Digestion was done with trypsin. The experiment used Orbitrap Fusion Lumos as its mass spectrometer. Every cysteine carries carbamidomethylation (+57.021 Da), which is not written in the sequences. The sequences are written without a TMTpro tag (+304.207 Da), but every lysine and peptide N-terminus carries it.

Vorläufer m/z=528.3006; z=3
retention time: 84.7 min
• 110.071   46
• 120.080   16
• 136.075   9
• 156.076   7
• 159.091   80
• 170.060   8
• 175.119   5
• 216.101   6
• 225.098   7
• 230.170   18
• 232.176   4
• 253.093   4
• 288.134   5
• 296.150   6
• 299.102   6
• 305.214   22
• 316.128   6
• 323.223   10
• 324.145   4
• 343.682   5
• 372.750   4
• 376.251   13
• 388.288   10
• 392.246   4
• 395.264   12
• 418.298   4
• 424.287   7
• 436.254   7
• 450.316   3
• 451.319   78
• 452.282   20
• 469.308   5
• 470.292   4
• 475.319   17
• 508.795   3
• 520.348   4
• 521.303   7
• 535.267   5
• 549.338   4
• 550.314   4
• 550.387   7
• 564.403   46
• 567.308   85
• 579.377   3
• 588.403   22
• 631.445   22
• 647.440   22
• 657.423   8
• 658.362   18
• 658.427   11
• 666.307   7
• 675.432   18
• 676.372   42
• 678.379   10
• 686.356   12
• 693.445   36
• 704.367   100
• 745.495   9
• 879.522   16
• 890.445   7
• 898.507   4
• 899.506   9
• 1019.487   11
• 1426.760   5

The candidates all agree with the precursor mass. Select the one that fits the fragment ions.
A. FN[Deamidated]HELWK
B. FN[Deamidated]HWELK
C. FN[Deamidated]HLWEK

Which one? B, FN[Deamidated]HWELK. Matched b and y ions by option: 6 for A, 10 for B and 6 for C.

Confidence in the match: near certain, 99%
Ion assignments: 110.071: imm. H, 120.080: imm. F, 159.091: imm. W, 225.098: N[Deamidated]H-CO internal, 253.093: N[Deamidated]H internal, 288.134: WE-CO internal, 296.150: HW-CO internal, 305.214: tag ion, 316.128: WE internal, 324.145: HW internal, 343.682: b3-H2O²⁺, 424.287: a1, 451.319: y1, 452.282: b1, 508.795: y5²⁺, 564.403: y2, 567.308: b2, 675.432: y3-H2O, 676.372: a3, 686.356: b3-H2O, 693.445: y3, 704.367: b3, 879.522: y4, 890.445: b4, 1019.487: b5